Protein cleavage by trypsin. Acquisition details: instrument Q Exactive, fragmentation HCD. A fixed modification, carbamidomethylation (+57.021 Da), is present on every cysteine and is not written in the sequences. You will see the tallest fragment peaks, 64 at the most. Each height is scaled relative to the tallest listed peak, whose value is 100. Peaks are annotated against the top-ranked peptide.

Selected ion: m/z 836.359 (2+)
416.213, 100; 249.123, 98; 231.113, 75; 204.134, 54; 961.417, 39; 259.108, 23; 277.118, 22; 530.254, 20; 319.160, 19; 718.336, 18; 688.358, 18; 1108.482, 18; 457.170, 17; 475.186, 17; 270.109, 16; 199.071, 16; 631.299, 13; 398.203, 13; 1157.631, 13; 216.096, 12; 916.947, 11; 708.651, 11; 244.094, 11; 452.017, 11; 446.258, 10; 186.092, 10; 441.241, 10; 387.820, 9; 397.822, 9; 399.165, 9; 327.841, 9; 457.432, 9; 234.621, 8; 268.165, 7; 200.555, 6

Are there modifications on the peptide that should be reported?
Modifications to report: none.

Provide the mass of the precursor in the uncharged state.
In daltons, 1670.703, from (m/z − 1.00728) × 2.

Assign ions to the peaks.
204.134: y2 +GK, 319.160: y3 +D, 416.213: y4 +P, 530.254: y5 +N, 631.299: y6 +T, 718.336: y7 +S, 961.417: y9 +NE, 1108.482: y10 +F, 277.118: b2 +EF, 398.203: y4-H2O, 259.108: b2-H2O, 475.186: b4-H2O, 249.123: a2, 216.096: int(TN), 244.094: int(NE), 270.109: int(PDG)

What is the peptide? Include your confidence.
EFESAFNESTNPDGK
P(correct): 0.99